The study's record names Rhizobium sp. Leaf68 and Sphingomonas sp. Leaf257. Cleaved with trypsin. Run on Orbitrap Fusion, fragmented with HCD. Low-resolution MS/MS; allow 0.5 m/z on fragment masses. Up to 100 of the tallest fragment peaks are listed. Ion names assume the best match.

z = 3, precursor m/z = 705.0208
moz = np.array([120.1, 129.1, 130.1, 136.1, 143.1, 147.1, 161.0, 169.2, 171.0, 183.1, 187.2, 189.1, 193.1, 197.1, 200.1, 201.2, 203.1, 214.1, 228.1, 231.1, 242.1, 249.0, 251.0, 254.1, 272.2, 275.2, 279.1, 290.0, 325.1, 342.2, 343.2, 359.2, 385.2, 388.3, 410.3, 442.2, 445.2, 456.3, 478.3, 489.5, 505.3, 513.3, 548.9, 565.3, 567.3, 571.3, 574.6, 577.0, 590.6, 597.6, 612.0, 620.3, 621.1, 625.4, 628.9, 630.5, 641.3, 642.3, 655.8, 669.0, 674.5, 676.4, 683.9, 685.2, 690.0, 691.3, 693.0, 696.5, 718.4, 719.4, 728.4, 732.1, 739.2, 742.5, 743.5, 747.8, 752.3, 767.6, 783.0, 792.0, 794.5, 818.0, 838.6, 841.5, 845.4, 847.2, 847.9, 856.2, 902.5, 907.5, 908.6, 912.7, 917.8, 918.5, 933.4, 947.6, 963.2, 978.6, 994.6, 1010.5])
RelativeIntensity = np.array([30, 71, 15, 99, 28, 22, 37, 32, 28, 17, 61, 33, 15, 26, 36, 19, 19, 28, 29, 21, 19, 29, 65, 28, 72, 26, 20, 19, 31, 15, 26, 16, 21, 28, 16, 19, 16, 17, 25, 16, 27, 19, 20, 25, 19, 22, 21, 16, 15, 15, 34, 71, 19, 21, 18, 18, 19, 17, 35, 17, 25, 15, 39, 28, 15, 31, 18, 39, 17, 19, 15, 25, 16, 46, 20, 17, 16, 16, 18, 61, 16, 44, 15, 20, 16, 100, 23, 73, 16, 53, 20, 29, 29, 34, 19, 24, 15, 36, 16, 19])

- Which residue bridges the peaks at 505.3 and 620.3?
  Gap 115.0: aspartate (D), residue mass 115.0.

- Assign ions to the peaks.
  129.1 -> y(1)-H2O, 136.1 -> immonium Y, 147.1 -> y(1), 161.0 -> a(2), 189.1 -> b(2), 275.2 -> y(2), 290.0 -> b(3), 385.2 -> b(4)-H2O, 505.3 -> y(4), 513.3 -> b(5)-H2O, 571.3 -> y(10) 2+ or y(15) 3+, 620.3 -> y(5), 628.9 -> y(11) 2+, 691.3 -> y(6), 742.5 -> y(13) 2+, 792.0 -> y(14) 2+, 856.2 -> y(15) 2+, 907.5 -> y(8), 908.6 -> y(8) M+1, 912.7 -> y(16) 2+, 963.2 -> y(17) 2+, 978.6 -> y(9)

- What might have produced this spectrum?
  1) TSTIQVNLDYASEADMVKK 0.99

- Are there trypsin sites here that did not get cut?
  Missed cleavage count: 1; located after K18.

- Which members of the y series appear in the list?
  y1, y2, y4, y5, y6, y8, y9, y11, y13, y14, y15, y16 and y17.

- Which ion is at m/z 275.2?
  The peak at m/z 275.2 is y(2): the last 2 residues (KK), charge 1+.

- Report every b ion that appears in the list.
  b2 and b3.